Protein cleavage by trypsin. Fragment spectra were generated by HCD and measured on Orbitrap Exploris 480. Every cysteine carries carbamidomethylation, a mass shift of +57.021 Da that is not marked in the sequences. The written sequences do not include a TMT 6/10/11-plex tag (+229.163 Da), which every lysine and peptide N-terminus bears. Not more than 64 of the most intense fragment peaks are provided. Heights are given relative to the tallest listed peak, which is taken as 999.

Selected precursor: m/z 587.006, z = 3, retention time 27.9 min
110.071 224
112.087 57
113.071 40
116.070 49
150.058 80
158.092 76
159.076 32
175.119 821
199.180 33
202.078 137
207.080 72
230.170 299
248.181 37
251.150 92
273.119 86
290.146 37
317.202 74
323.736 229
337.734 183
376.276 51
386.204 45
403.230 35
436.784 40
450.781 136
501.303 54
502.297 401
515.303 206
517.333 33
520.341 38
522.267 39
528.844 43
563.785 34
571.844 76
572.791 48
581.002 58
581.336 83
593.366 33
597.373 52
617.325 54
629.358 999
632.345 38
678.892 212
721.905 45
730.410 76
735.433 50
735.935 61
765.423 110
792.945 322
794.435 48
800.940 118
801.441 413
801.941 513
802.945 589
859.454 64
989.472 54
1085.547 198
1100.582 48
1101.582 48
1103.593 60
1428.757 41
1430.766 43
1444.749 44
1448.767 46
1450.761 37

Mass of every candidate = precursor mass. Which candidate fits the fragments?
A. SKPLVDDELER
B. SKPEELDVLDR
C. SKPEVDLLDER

Candidate B, SKPEELDVLDR. How many b and y ions does each candidate match? 6 for A, 18 for B and 8 for C.

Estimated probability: 99%
Ion assignments: immonium R-NH3 at 112.09, y1-NH3 at 158.09, y1 at 175.12, tag ion at 230.17, y2-NH3 at 273.12, y2 at 290.15, b1 at 317.20, b2(2+) at 337.73, y3-NH3 at 386.20, y3 at 403.23, b4(2+) at 450.78, y4 at 502.30, b5(2+) at 515.30, b6(2+) at 571.84, prec-H2O(3+) at 581.00, prec-H2O(3+) isotope at 581.34, y5 at 617.33, b7(2+) at 629.36, b8(2+) at 678.89, y10(2+) at 721.91, y6 at 730.41, b9(2+) at 735.43, b9(2+) isotope at 735.94, b10(2+) at 792.95, y7 at 859.45, y9 at 1085.55